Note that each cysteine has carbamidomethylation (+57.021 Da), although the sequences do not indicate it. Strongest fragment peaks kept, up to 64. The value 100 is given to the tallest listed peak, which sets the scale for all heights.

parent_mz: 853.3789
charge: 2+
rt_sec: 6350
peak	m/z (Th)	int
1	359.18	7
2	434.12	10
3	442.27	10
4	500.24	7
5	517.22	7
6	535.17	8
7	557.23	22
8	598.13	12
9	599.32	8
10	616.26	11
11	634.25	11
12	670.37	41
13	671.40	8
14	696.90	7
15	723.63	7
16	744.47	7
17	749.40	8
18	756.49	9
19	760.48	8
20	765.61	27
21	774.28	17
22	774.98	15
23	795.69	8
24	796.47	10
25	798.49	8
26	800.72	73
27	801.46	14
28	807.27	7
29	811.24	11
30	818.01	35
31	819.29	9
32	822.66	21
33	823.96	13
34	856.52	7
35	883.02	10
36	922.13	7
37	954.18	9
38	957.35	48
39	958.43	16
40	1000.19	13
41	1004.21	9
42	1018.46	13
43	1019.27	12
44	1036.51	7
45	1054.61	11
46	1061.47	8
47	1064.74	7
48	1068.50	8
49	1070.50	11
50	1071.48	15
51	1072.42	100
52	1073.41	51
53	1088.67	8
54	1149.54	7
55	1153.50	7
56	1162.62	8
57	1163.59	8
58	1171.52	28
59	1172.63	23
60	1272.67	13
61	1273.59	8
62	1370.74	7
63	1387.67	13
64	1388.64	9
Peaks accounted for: 1072.42 y9; 1073.41 y9 13C; 957.35 y8; 670.37 y6; 1171.52 y10; 1172.63 y10 13C; 557.23 y5; 774.28 y13^2; 958.43 y8 13C; 1387.67 y12; 1272.67 y11; 1018.46 b9-H2O; 634.25 b6; 616.26 b6-H2O; 442.27 y4; 434.12 b4; 1388.64 y12 13C; 1273.59 y11 13C; 535.17 b5; 671.40 y6 13C; 749.40 b7; 1370.74 y12-NH3; 856.52 y7; 1036.51 b9; 1149.54 b10; 517.22 b5-H2O; 1153.50 y10-H2O
Sequence: SACDTVDTWLDDTAK(+8) (99%)
Calculated monoisotopic mass: 1704.7392 Da | Precursor error: +2.4 ppm | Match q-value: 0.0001 | Protein match: Cytoplasmic dynein 1 heavy chain 1 (DYNC1H1, Q14204) | Position in protein: 4214-4228 | Species: Homo sapiens | Observed mass: 1704.743 Da

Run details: Sample organism: Homo sapiens. Sample details: strain: RPE-1; material: cell lysate; extract: GFP nanotrap immunoprecipitation; silac channels: GFP (light), GFP-SNX3 (medium), GFP-SNX12 (heavy). The peptides come from proteins digested with trypsin. Mass spectrometer: LTQ Orbitrap Velos. Fragmentation method: CID. Fragment tolerance: 0.5 m/z.